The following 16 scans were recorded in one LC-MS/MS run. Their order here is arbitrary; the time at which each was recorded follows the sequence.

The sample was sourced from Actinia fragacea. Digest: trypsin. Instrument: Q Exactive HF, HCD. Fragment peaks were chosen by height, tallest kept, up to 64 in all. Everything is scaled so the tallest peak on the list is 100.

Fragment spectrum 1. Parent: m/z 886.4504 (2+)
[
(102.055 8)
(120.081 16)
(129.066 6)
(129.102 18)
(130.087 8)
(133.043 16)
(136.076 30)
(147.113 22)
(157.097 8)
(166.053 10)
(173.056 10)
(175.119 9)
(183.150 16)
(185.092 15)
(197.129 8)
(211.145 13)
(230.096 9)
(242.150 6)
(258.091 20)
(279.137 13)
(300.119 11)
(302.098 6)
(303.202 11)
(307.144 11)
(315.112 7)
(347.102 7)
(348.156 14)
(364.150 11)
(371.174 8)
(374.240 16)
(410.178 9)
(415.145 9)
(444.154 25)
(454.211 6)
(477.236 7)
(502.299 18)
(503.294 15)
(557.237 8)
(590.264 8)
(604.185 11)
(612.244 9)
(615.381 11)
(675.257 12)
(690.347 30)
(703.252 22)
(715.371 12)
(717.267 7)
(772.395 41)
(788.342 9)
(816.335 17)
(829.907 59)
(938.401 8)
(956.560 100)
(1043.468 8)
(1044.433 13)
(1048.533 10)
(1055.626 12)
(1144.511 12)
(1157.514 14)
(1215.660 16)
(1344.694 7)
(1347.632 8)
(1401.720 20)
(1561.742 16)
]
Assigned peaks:
- y9, 956.560
- y15²⁺, 829.907
- internal PC(cam)GE, 444.154
- y1, 147.113
- internal PC(cam)GEC(cam)V, 703.252
- y13, 1401.720
- internal PC(cam), 258.091
- y5, 502.299
- y1-H2O, 129.102
- b7, 816.335
- C(cam) immonium, 133.043
- a2, 183.150
- y11, 1215.660
- y4, 374.240
- y14, 1561.742
- b10, 1157.514
- b2, 211.145
- b9, 1044.433
- y10, 1055.626
- y6, 615.381
- y3, 303.202
- internal PC(cam)GEC(cam), 604.185
- internal PC(cam)-CO, 230.096
- a7, 788.342
- E immonium, 102.055
- b3, 371.174
- internal GV, 157.097
- internal VP, 197.129
- b5, 557.237
- y1-NH3, 130.087
- b6, 717.267
- internal C(cam)GE, 347.102
- y12, 1344.694
- internal PC(cam)G, 315.112
- internal AG, 129.066
- internal IQ, 242.150
Best match: IPC(cam)GEC(cam)VPMLIQAGVK
P(correct): 0.99
RT (min): 59.9

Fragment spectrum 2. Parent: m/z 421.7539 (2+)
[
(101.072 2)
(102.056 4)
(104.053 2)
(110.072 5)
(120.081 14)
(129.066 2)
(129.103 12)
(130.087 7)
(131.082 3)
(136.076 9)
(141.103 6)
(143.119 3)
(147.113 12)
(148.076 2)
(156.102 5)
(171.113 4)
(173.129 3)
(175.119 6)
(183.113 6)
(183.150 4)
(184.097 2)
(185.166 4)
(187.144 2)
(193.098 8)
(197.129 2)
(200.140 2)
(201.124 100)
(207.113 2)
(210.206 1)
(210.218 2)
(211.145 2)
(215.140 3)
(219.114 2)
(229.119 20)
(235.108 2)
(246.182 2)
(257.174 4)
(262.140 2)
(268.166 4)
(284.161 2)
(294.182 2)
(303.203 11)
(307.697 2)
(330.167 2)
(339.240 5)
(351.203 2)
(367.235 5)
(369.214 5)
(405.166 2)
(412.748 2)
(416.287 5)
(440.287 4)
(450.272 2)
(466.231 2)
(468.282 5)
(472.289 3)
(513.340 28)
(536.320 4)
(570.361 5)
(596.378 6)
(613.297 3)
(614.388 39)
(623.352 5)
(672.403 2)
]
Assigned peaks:
- a2, 201.124
- y6, 614.388
- y5, 513.340
- b2, 229.119
- y1-H2O, 129.103
- y1, 147.113
- y3, 303.203
- y1-NH3, 130.087
- y6-H2O, 596.378
- internal TPLG, 369.214
- internal PLGV, 367.235
- y4, 416.287
- internal PLG, 268.166
- y5²⁺, 257.174
- internal PL-CO, 183.150
- internal LG, 171.113
- internal IT, 215.140
- internal LG-CO, 143.119
- b3, 330.167
- y2, 246.182
- internal PL, 211.145
- y6²⁺, 307.697
- internal IT-H2O, 197.129
- precursor-H2O²⁺, 412.748
- internal IT-CO, 187.144
Best match: DITPLGVK
P(correct): 0.99
RT (min): 35.8

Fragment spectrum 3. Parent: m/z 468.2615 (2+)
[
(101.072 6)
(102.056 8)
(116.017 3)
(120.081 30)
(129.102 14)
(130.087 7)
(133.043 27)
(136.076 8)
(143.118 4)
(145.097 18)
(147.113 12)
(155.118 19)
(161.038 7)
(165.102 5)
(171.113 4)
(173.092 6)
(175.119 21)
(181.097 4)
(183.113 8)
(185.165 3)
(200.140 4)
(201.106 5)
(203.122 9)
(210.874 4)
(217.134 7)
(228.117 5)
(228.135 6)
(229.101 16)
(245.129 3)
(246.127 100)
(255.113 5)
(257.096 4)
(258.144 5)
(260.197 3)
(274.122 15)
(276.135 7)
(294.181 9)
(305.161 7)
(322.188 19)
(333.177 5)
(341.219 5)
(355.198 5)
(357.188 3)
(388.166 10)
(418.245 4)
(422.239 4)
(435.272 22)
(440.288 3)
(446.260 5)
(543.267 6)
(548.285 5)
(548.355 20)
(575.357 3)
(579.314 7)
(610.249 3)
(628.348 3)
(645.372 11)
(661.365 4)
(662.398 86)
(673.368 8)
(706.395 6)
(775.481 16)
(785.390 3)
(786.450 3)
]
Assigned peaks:
- a2, 246.127
- y5, 662.398
- F immonium, 120.081
- a1, 133.043
- y3, 435.272
- y1, 175.119
- y4, 548.355
- y2, 322.188
- y6, 775.481
- b2, 274.122
- y5-NH3, 645.372
- b3, 388.166
- y2-NH3, 305.161
- internal LN, 228.135
- internal LNL, 341.219
- internal LN-CO, 200.140
- y3-NH3, 418.245
Best match: C(cam)LNLLFR
P(correct): 0.99
RT (min): 53.0

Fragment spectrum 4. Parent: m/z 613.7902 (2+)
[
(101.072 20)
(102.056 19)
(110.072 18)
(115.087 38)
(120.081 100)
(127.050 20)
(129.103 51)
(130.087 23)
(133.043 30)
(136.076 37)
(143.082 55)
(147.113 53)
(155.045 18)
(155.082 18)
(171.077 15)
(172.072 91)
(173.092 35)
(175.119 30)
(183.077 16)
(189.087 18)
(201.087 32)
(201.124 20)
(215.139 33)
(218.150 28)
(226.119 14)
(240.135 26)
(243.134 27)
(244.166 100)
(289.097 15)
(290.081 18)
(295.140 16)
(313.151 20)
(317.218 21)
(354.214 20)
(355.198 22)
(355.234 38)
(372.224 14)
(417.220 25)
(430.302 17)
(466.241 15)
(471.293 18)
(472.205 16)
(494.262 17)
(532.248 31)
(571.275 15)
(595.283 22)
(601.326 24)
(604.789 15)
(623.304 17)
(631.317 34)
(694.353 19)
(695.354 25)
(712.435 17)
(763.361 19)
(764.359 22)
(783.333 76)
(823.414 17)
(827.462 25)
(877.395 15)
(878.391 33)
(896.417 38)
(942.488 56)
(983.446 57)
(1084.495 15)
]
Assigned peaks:
- F immonium, 120.081
- y6, 783.333
- y8, 983.446
- b2, 143.082
- y1, 147.113
- y1-H2O, 129.103
- a2, 115.087
- y7, 896.417
- C(cam) immonium, 133.043
- y2, 218.150
- y1-NH3, 130.087
- y2-NH3, 201.124
- b4-H2O, 313.151
- E immonium, 102.056
- y5, 623.304
- y4, 494.262
- y9, 1084.495
- precursor-H2O²⁺, 604.789
- b3-H2O, 226.119
Best match: AATSIC(cam)EFEAK
P(correct): 0.99
RT (min): 30.7

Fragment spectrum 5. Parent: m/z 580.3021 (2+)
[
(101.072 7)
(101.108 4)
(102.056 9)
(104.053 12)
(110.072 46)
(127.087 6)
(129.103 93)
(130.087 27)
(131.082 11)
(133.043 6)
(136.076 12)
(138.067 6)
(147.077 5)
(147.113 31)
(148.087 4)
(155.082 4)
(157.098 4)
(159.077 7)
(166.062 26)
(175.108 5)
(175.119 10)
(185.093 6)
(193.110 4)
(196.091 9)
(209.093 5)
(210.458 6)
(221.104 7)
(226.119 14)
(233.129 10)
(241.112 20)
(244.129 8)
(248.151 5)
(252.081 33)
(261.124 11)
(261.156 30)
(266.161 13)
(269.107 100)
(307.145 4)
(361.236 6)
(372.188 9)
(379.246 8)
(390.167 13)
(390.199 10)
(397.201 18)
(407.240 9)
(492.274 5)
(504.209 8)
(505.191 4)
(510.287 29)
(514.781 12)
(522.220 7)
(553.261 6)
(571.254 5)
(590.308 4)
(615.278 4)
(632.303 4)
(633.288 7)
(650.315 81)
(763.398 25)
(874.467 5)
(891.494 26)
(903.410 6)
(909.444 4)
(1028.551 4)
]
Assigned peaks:
- b2, 269.107
- y1-H2O, 129.103
- y5, 650.315
- H immonium, 110.072
- y1, 147.113
- y2, 261.156
- b4, 510.287
- y1-NH3, 130.087
- y7, 891.494
- y6, 763.398
- a2, 241.112
- b3, 397.201
- internal HK, 266.161
- internal PYE, 390.167
- Y immonium, 136.076
- y8²⁺, 514.781
- M immonium, 104.053
- internal PY, 261.124
- y3, 390.199
- internal PY-CO, 233.129
- E immonium, 102.056
- y3-H2O, 372.188
- y2-NH3, 244.129
- internal PYEN, 504.209
- internal HKI, 379.246
- y5-NH3, 633.288
- y4, 553.261
- b4-H2O, 492.274
- y7-NH3, 874.467
- b5-NH3, 590.308
- K immonium, 101.108
- y5-H2O, 632.303
- y8, 1028.551
Best match: MHKIPYENK
P(correct): 0.99
RT (min): 9.5

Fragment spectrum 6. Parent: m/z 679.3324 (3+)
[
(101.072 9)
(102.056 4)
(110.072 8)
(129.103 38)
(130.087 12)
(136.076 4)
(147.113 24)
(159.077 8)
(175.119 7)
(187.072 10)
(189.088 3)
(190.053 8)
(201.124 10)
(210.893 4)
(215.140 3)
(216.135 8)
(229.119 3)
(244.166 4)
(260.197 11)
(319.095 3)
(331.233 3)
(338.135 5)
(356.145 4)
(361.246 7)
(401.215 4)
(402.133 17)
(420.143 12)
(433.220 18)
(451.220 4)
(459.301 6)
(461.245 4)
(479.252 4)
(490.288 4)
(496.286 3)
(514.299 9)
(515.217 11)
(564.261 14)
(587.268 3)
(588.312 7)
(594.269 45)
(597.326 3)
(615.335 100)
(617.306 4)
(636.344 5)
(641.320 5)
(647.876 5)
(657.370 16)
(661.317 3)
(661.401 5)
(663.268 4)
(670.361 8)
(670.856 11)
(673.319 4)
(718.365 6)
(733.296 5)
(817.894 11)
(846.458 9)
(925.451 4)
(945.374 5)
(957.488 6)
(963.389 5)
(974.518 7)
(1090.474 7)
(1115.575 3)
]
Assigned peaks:
- y1-H2O, 129.103
- y1, 147.113
- y1-NH3, 130.087
- y14²⁺, 817.894
- y2, 260.197
- b2, 187.072
- y7, 846.458
- Q immonium, 101.072
- a2, 159.077
- y8, 974.518
- y6, 718.365
- y8-NH3, 957.488
- b7, 733.296
- b9, 963.389
- b9-H2O, 945.374
- y16²⁺, 925.451
- precursor-H2O³⁺, 673.319
- y8-NH3²⁺, 479.252
- y16³⁺, 617.306
- E immonium, 102.056
- y3, 331.233
Best match: DASKTDDETVQKEEEAIK
P(correct): 0.90
RT (min): 22.9

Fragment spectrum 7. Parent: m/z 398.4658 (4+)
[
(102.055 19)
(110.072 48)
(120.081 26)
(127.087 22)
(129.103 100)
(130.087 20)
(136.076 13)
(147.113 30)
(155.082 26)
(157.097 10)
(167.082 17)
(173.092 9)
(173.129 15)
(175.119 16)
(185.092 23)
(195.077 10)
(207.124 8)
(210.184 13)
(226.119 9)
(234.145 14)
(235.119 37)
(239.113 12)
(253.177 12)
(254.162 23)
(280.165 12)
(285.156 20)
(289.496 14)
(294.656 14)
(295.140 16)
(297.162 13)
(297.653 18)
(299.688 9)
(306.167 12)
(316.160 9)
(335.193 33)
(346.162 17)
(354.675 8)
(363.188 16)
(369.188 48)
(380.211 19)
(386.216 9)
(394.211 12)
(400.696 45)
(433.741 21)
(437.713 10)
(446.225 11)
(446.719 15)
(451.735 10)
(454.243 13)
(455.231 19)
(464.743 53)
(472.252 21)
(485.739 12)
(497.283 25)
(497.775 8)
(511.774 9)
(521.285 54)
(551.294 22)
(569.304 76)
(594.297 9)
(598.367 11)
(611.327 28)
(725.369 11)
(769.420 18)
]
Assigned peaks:
- y1-H2O, 129.103
- y5, 569.304
- H immonium, 110.072
- b3, 369.188
- internal PH, 235.119
- y3, 335.193
- y1, 147.113
- b5, 611.327
- b4, 497.283
- b2, 254.162
- internal PS, 185.092
- y5-H2O, 551.294
- y4, 472.252
- y8²⁺, 433.741
- y1-NH3, 130.087
- y5²⁺, 285.156
- b8²⁺, 455.231
- y7, 769.420
- b5-NH3²⁺, 297.653
- internal PS-H2O, 167.082
- b6²⁺, 363.188
- b8-NH3²⁺, 446.719
- y8³⁺, 289.496
- y2, 234.145
- b5-H2O²⁺, 297.162
- y4-H2O, 454.243
- b5²⁺, 306.167
- precursor-NH3⁴⁺, 394.211
- internal HT, 239.113
- b8-H2O²⁺, 446.225
- b6, 725.369
- internal PS-CO, 157.097
- b9²⁺, 511.774
- b5-NH3, 594.297
- b6-NH3²⁺, 354.675
- internal PH-CO, 207.124
Best match: RPDKNNPSIPHTSK
P(correct): 0.99
RT (min): 8.3

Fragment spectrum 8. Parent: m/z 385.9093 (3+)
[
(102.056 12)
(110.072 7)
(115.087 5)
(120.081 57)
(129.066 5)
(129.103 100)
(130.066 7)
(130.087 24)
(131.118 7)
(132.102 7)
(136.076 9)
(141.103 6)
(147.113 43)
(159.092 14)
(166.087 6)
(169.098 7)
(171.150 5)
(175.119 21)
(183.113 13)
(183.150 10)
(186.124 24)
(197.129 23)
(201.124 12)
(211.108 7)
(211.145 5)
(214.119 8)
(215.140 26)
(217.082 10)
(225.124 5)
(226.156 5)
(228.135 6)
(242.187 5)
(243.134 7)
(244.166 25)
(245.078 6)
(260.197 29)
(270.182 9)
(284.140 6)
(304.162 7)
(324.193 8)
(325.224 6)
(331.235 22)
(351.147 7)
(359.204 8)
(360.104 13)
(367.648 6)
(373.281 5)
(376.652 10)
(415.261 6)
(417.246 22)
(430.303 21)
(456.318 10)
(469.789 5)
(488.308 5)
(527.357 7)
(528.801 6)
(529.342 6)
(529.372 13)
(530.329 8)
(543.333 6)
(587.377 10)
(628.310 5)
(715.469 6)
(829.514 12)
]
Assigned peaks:
- y1-H2O, 129.103
- y1, 147.113
- y2, 260.197
- y1-NH3, 130.087
- y7, 829.514
- y5, 587.377
- b2-NH3, 211.108
- y6, 715.469
- b2, 228.135
- y7²⁺, 415.261
- y4, 488.308
- y2-H2O, 242.187
- y3, 373.281
Best match: INVNKVDLLK
P(correct): 0.99
RT (min): 32.9

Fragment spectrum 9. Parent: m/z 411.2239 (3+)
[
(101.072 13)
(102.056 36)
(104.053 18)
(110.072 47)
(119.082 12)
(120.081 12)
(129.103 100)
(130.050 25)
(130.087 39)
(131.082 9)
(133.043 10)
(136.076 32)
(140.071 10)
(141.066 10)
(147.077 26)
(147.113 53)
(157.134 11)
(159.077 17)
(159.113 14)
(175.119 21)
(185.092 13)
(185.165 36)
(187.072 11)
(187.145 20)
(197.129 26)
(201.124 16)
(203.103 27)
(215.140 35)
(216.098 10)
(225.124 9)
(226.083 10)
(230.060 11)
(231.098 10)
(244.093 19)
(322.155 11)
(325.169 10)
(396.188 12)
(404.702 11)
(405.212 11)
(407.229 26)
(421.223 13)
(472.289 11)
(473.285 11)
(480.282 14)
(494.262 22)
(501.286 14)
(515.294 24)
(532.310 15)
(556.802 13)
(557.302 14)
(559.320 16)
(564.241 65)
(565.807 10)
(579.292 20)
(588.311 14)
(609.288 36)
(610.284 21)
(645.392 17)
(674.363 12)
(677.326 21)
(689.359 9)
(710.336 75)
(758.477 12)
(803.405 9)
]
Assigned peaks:
- y1-H2O, 129.103
- y1, 147.113
- y1-NH3, 130.087
- E immonium, 102.056
- a2, 203.103
- y5, 645.392
- y4, 532.310
- y8²⁺, 501.286
- y9-H2O²⁺+i, 557.302
- y9-H2O²⁺, 556.802
- Q immonium, 101.072
- y6, 758.477
- y9²⁺, 565.807
- b2, 231.098
Best match: TENELLKQEK
P(correct): 0.99
RT (min): 13.9

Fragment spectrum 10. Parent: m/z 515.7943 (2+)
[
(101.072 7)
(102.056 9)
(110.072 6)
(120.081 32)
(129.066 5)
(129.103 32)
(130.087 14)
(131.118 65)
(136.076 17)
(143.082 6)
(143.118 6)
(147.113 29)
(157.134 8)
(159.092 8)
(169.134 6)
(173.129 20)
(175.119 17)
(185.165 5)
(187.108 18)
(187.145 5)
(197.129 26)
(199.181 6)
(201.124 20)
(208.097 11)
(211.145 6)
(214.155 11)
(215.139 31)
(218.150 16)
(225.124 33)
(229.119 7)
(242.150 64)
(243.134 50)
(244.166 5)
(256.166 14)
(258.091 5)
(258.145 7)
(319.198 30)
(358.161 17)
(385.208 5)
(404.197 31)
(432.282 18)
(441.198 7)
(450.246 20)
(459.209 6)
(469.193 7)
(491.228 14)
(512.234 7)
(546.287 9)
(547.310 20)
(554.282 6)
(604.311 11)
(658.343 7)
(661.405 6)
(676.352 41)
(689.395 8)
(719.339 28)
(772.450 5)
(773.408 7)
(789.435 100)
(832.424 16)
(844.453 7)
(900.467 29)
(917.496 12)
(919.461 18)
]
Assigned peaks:
- y7, 789.435
- b2, 242.150
- internal IE, 243.134
- y6, 676.352
- b2-NH3, 225.124
- y1-H2O, 129.103
- internal LT, 215.139
- y3, 319.198
- y1, 147.113
- y8-NH3, 900.467
- internal LT-H2O, 197.129
- y8-H2O²⁺, 450.246
- y2-NH3, 201.124
- y5, 547.310
- y4, 432.282
- internal IED, 358.161
- y2, 218.150
- y1-NH3, 130.087
- y8, 917.496
- a2, 214.155
- E immonium, 102.056
- Q immonium, 101.072
- y6-H2O, 658.343
- internal DL, 229.119
- internal EDLT, 459.209
- internal LT-CO, 187.145
Best match: LQIEDLTAK
P(correct): 0.99
RT (min): 40.0

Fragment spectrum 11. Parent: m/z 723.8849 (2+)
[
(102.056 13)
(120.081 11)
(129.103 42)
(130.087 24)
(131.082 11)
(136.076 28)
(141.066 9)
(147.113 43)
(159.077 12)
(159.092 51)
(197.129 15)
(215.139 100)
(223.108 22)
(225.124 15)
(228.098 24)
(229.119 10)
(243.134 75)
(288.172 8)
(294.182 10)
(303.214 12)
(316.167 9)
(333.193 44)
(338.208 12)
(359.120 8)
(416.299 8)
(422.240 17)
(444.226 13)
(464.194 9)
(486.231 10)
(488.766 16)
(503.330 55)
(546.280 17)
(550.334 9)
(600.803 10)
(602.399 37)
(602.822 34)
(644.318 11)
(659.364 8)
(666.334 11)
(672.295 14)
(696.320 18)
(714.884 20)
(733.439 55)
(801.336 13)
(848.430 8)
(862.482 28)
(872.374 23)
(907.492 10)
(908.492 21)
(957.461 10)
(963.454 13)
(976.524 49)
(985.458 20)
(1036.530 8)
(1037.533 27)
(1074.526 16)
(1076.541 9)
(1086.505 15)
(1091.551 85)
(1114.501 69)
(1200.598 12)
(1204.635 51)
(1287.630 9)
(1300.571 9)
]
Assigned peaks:
- a2, 215.139
- y9, 1091.551
- b2, 243.134
- y6, 733.439
- y4, 503.330
- y10, 1204.635
- y8, 976.524
- y1, 147.113
- y1-H2O, 129.103
- y5, 602.399
- y10²⁺, 602.822
- y7, 862.482
- y1-NH3, 130.087
- precursor-H2O²⁺, 714.884
- b6-H2O, 696.320
- y9²⁺, 546.280
- y8²⁺, 488.766
- y9-NH3, 1074.526
- b2-H2O, 225.124
- a1, 102.056
- y2, 303.214
- b3-H2O, 338.208
- internal LD, 229.119
- y3, 416.299
- y11²⁺, 659.364
- internal DNE, 359.120
Best match: ELLDNEMVSLRK
P(correct): 0.99
Likely interfering peptide: DRVDADEALEWK (2+, m/z 723.85): y2 333.193, b4 486.231, b6 672.295, b7 801.336, b8 872.374, b9 985.458, b10 1114.501
RT (min): 41.6

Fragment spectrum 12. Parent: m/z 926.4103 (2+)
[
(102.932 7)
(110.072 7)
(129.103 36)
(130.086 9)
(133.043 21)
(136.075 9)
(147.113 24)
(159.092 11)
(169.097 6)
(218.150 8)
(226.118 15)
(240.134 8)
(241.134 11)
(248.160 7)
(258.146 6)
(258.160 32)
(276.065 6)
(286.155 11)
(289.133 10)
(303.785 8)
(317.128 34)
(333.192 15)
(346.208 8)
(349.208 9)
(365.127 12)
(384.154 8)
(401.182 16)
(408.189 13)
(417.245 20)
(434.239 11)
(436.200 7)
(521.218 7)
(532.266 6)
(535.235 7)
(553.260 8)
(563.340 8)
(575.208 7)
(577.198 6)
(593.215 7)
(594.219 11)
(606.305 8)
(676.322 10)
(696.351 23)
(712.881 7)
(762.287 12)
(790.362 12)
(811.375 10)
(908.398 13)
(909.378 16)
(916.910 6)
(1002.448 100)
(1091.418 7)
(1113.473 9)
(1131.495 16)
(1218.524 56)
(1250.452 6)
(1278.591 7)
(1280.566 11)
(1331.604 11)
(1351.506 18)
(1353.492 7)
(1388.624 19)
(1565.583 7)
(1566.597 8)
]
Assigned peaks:
- y11, 1002.448
- y13, 1218.524
- a2, 129.103
- b3, 317.128
- y1, 147.113
- C(cam) immonium, 133.043
- y5, 417.245
- y15, 1388.624
- y12, 1131.495
- y9, 790.362
- internal GC(cam)F, 365.127
- y14, 1331.604
- a3, 289.133
- y8, 676.322
- y1-NH3, 130.086
- y12-H2O, 1113.473
- internal GLS-H2O, 240.134
- y2, 218.150
- y4, 346.208
- internal PDNG, 384.154
- b5, 521.218
- internal GLS, 258.146
- y6, 532.266
Best match: VGC(cam)FGLSEPDNGSDAGAAK
P(correct): 0.90
RT (min): 38.4

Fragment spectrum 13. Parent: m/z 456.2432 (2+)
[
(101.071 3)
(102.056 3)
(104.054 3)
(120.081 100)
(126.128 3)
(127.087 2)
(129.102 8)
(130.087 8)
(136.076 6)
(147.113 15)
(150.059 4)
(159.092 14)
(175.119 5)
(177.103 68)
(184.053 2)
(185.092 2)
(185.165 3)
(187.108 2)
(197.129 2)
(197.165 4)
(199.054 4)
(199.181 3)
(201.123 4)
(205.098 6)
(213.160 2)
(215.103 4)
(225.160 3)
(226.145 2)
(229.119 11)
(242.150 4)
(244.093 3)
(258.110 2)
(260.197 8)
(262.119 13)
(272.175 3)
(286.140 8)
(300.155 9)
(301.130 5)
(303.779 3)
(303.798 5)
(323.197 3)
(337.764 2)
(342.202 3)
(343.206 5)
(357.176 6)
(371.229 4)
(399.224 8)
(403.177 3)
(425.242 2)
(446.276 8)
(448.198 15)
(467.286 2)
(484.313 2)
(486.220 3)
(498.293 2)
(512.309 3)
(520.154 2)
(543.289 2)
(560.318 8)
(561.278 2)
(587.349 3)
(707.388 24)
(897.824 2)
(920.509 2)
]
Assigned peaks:
- F immonium, 120.081
- a2, 177.103
- y5, 707.388
- y1, 147.113
- b4-H2O, 448.198
- W immonium, 159.092
- internal FN, 262.119
- y1-H2O, 129.102
- y2, 260.197
- y4, 560.318
- y3, 446.276
- y1-NH3, 130.087
- b2, 205.098
- internal NW, 301.130
- y4-NH3, 543.289
- internal FNWI, 561.278
Best match: GFFNWIK
P(correct): 0.98
RT (min): 63.6

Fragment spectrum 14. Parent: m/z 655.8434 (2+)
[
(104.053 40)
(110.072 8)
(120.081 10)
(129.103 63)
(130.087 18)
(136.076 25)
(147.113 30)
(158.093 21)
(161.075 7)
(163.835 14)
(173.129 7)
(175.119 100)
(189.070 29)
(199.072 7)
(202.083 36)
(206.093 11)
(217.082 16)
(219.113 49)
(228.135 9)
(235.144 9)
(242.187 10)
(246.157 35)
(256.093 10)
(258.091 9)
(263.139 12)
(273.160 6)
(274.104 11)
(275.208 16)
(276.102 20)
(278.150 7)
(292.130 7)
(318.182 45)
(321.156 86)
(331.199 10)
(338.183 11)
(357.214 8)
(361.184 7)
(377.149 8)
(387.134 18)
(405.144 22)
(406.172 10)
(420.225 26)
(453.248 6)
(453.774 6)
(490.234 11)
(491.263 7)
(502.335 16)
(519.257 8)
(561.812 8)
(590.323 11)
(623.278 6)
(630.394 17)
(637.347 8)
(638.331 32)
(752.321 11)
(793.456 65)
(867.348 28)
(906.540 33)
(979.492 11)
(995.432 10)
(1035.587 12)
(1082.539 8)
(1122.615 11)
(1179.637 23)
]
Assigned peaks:
- y6, 793.456
- y1-H2O, 129.103
- M immonium, 104.053
- y7, 906.540
- y1, 147.113
- b2, 189.070
- Y immonium, 136.076
- y10, 1179.637
- b4, 405.144
- b3, 276.102
- b4-H2O, 387.134
- y1-NH3, 130.087
- y5, 630.394
- y4, 502.335
- y2, 275.208
- y8, 1035.587
- y9, 1122.615
- internal GSE, 274.104
- y10²⁺, 590.323
- internal GSE-H2O, 256.093
- internal YQN, 406.172
- b3-H2O, 258.091
- internal IYQN, 519.257
- y9²⁺, 561.812
- a4, 377.149
- a2, 161.075
- y7²⁺, 453.774
Best match: MGSEIYQNLKK
P(correct): 0.99
RT (min): 24.0

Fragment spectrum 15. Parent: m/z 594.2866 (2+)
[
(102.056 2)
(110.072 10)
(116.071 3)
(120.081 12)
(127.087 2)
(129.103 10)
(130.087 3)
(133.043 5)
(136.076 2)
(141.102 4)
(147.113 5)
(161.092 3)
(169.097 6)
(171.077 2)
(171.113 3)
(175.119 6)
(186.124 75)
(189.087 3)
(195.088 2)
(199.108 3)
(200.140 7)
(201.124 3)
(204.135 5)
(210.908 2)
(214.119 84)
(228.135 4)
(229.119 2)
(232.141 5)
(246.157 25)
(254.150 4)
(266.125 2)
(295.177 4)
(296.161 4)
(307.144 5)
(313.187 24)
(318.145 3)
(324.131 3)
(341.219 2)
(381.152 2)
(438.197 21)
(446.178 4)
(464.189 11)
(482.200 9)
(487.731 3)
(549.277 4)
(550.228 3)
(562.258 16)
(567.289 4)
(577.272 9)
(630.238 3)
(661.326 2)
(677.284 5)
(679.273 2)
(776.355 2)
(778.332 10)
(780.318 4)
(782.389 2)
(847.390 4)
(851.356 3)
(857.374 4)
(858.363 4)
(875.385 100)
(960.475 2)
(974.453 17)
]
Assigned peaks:
- y8, 875.385
- b2, 214.119
- a2, 186.124
- y2, 246.157
- b3, 313.187
- y8²⁺, 438.197
- y9, 974.453
- y5, 562.258
- y7, 778.332
- y1, 175.119
- y6, 677.284
- y8-NH3, 858.363
- y8-H2O, 857.374
- b3-NH3, 296.161
- b3-H2O, 295.177
- internal PTDSND, 630.238
- y9²⁺, 487.731
- internal PT-CO, 171.113
- internal PT, 199.108
Best match: NVVPTDSNDAR
P(correct): 0.99
RT (min): 15.8

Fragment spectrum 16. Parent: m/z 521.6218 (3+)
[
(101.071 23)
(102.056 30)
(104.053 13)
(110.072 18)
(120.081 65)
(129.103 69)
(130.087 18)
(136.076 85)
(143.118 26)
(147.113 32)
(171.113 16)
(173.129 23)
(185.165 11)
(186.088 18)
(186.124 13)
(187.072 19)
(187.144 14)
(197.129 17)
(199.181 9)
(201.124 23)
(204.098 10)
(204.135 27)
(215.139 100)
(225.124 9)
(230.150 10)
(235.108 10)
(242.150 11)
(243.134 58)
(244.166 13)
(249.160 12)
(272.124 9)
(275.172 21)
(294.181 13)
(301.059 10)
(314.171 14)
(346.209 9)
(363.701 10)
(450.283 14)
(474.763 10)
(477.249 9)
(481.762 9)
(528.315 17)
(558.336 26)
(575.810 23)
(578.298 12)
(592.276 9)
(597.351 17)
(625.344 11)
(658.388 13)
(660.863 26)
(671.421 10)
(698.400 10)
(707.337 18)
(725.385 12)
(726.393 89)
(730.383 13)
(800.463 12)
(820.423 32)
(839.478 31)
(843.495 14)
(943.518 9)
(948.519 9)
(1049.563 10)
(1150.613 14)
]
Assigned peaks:
- a2, 215.139
- y1-H2O, 129.103
- b2, 243.134
- y1, 147.113
- y8, 820.423
- E immonium, 102.056
- y2, 204.135
- internal AV-CO, 143.118
- y13²⁺, 660.863
- y11²⁺, 575.810
- internal VT, 201.124
- internal VT-CO, 173.129
- y3, 275.172
- y1-NH3, 130.087
- y7, 707.337
- internal AV, 171.113
- y11, 1150.613
- b3, 314.171
- M immonium, 104.053
- y2-H2O, 186.124
- y6, 578.298
- y14²⁺, 725.385
- y12²⁺, 625.344
- y10, 1049.563
- y9²⁺, 474.763
- internal TK, 230.150
- b2-H2O, 225.124
- y9, 948.519
- y4, 346.209
- y5, 477.249
Best match: LEAVTTKLETMAAGK
P(correct): 0.99
RT (min): 39.7